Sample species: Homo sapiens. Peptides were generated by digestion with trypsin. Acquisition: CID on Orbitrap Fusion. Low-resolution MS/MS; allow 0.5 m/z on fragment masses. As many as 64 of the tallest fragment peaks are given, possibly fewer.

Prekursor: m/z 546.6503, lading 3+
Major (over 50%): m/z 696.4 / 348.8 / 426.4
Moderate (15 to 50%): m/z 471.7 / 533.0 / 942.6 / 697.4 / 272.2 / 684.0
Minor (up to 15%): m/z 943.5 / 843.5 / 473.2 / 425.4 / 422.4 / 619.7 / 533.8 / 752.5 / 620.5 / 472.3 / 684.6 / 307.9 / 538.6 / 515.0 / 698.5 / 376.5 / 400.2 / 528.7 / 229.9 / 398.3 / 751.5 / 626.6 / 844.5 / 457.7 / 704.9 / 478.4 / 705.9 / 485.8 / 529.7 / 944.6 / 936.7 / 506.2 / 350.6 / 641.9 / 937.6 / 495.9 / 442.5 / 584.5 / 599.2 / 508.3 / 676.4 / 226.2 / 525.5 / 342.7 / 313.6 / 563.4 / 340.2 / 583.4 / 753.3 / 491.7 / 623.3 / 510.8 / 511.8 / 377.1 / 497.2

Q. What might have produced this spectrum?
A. {"[TMT6plex]-IVLAGC[Carbamidomethyl]VPQAQPR": "secure"}

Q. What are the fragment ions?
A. 272.2 = y2; 348.8 = y6^2+; 398.3 = y7^2+; 422.4 = b6^2+; 442.5 = b2; 471.7 = b7^2+; 478.4 = y8^2+; 619.7 = b10^2+; 626.6 = b4; 684.0 = b11^2+; 696.4 = y6; 697.4 = y6 M+1; 843.5 = b6; 844.5 = b6 M+1; 942.6 = b7; 943.5 = b7 M+1

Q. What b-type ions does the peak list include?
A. b2, b4, b6, b7, b10 and b11.